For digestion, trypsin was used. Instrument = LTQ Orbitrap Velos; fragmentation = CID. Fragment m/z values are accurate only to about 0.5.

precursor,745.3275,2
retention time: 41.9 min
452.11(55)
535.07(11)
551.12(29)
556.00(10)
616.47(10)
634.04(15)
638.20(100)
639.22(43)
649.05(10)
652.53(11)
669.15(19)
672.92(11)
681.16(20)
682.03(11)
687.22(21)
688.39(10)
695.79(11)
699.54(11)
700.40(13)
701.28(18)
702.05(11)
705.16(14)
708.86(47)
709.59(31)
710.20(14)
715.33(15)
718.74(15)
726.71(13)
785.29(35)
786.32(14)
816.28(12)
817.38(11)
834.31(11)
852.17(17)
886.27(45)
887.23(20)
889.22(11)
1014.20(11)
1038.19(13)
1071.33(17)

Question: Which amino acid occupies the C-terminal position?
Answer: R, that is, arginine.

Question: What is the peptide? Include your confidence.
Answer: STDDGQTFSVYNR
Estimated confidence: 99%
Also possible: none

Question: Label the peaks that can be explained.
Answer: 452.11 y3 | 551.12 y4 | 638.20 y5 | 639.22 y5 M+1 | 705.16 b7 | 785.29 y6 | 786.32 y6 M+1 | 852.17 b8 | 886.27 y7 | 887.23 y7 M+1 | 1014.20 y8 | 1038.19 b10 | 1071.33 y9